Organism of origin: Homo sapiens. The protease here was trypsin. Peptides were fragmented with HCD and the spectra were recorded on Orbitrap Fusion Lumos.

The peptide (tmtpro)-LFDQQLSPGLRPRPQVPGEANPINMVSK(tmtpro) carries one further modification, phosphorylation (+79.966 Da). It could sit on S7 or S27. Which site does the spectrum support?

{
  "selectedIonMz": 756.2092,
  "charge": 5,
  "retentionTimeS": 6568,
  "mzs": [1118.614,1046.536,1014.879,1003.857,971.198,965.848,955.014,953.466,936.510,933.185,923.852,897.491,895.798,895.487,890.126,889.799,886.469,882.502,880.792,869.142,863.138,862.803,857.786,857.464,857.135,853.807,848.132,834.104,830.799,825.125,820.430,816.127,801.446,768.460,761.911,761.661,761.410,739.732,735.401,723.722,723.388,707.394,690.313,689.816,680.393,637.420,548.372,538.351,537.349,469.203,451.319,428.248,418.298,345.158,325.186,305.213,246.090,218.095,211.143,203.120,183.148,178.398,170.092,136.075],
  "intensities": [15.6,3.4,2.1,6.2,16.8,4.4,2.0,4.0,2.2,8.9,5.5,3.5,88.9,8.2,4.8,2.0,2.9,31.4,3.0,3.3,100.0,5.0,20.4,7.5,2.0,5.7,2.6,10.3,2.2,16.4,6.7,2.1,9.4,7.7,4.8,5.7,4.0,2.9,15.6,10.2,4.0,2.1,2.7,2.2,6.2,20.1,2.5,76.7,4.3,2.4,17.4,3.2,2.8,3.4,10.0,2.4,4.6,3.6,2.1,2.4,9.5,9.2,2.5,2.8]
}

Agreement with y2 at 538.351, y5 at 882.502 and b21^3 at 895.798 is found for S7 but not for S27. The modification sits at S7, so the peptide is (tmtpro)-LFDQQLS(ph)PGLRPRPQVPGEANPINMVSK(tmtpro).

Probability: 99%
Labelled peaks: 895.80 (b21^3) | 538.35 (y2) | 882.50 (y5) | 857.79 (b20^3) | 637.42 (y3) | 451.32 (y1) | 1118.61 (b7-H3PO4) | 834.10 (b19^3) | 325.19 (PQV internal) | 183.15 (PI-CO internal) | 768.46 (y4) | 820.43 (b11^2) | 680.39 (b3) | 1003.86 (b24^3) | 246.09 (NM internal) | 965.85 (b23^3) | 723.39 (y11-H2O^2) | 218.10 (NM-CO internal) | 345.16 (NMV internal) | 739.73 (b16^3) | 418.30 (b1) | 305.21 (whole tag) | 469.20 (PGEAN internal) | 936.51 (b5) | 211.14 (PI internal)